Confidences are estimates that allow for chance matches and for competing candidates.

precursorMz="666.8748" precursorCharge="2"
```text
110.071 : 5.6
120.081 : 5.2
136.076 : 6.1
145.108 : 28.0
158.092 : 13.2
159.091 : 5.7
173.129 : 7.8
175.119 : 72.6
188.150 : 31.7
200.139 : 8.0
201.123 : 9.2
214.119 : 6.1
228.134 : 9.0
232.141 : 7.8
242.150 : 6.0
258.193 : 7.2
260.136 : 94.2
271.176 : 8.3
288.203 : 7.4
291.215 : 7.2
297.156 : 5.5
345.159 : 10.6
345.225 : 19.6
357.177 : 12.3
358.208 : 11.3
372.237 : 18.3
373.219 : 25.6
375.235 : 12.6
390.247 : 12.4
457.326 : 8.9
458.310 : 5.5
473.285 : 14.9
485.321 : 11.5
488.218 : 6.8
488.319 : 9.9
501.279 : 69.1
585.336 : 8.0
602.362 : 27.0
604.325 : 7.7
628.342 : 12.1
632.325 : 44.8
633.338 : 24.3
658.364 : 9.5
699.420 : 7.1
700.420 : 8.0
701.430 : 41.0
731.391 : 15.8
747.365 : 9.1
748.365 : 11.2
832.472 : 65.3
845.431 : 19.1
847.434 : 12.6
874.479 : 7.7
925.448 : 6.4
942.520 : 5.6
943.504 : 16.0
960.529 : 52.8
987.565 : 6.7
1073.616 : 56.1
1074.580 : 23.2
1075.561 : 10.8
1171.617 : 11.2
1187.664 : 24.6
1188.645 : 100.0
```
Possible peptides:
  (itraq4)-DLQMVNISLR (confident)
PTMs: an iTRAQ 4-plex tag on the N-terminus
Molecular formula: C54[13C]3H101N16[15N]O17S
Theoretical neutral mass: 1331.7353 Da
Precursor mass error: -0.2 ppm
Intensity explained: 66%
Organism: Mus musculus
Precursor neutral mass: 1331.735 Da
Order not fixed by the main ion series: none
Annotated peaks:
  145.108 cleaved tag
  158.092 y1-NH3
  173.129 internal IS-CO
  175.119 y1
  200.139 internal NI-CO
  201.123 internal IS
  214.119 internal VN
  228.134 internal NI
  232.141 a1
  242.150 internal LQ
  260.136 b1
  271.176 y2-NH3
  288.203 y2
  345.159 internal MVN
  345.225 a2
  358.208 y3-NH3
  373.219 b2
  375.235 y3
  473.285 a3
  488.319 y4
  501.279 b3
  585.336 y5-NH3
  602.362 y5
  604.325 a4
  632.325 b4
  658.364 precursor-NH3++
  701.430 y6
  731.391 b5
  832.472 y7
  845.431 b6
  942.520 y8-H2O
  943.504 y8-NH3
  960.529 y8
  1073.616 y9

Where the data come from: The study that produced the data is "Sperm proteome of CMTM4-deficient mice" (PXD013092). The sample originates from Mus musculus. Sample conditions: material: sperm; itraq mix: Cmtm4 knockout and wild type. Digestion was done with trypsin. Source instrument: Q Exactive.